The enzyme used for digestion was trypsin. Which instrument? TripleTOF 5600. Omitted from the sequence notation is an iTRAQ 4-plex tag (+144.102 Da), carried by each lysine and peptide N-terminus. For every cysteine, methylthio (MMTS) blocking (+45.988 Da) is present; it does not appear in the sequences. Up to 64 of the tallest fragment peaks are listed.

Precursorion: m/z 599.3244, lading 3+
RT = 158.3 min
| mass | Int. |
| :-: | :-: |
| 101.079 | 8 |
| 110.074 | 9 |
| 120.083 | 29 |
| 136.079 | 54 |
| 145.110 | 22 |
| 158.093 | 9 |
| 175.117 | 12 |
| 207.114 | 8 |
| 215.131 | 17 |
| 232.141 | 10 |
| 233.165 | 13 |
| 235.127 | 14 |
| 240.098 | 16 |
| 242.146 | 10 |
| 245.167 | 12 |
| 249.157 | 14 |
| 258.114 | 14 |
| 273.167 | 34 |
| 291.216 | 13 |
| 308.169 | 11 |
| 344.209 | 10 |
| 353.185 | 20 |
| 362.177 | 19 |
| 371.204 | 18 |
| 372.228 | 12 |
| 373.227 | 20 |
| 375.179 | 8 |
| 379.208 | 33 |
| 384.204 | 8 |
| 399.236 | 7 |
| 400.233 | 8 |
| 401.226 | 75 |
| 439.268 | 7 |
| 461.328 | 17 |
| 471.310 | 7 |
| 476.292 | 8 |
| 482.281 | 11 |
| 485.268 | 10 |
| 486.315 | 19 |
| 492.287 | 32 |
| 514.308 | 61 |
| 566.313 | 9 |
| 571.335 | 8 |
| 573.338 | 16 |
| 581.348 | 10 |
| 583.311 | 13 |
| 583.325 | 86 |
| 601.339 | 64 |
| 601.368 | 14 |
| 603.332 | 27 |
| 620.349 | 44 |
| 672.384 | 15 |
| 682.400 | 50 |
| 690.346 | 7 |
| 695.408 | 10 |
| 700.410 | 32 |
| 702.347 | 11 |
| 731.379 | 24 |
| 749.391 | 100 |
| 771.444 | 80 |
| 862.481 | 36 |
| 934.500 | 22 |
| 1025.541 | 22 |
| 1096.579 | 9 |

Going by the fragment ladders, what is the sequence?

For the precursor at m/z 599.3244 in charge state 3+, the neutral mass is 1794.951 Da.

The y ions, taken from the C-terminus, build up from water plus a proton (19.018):
y1 175.117: +156.099 = R
y2 232.141: +57.024 = G
y3 379.208: +147.067 = F
y4 492.287: +113.079 = L/I
y5 620.349: +128.062 = Q
y6 749.391: +129.042 = E
y7 862.481: +113.090 = L/I
y8 1025.541: +163.060 = Y
y9 1096.579: +71.038 = A
From the final y ion to the whole peptide (MH+): 699.38 = a gap (residues unknown)

b ladder as read from the N-terminus, with a proton (1.007) as the base:
b1 273.167: +272.160 = Q with the terminal +144.10
b2 401.226: +128.059 = Q
b3 514.308: +113.082 = L/I
b4 601.339: +87.031 = S
b5 700.410: +99.071 = V
b6 771.444: +71.034 = A
b7 934.500: +163.056 = Y

QQISVAYLEQLFGR matches; calculated mass 1794.975 Da. The ladders do not distinguish L from I.

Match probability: 0.99
Peak assignments: 749.391 -> y6, 583.325 -> b4-H2O, 771.444 -> b6, 401.226 -> b2, 601.339 -> b4, 514.308 -> b3, 682.400 -> b5-H2O, 620.349 -> y5, 862.481 -> y7, 273.167 -> b1, 379.208 -> y3, 700.410 -> b5, 492.287 -> y4, 120.083 -> imm. F, 603.332 -> y5-NH3, 731.379 -> y6-H2O, 1025.541 -> y8, 934.500 -> b7, 145.110 -> intact tag, 373.227 -> a2, 362.177 -> y3-NH3, 486.315 -> a3, 175.117 -> y1, 232.141 -> y2, 1096.579 -> y9, 158.093 -> y1-NH3, 384.204 -> b2-NH3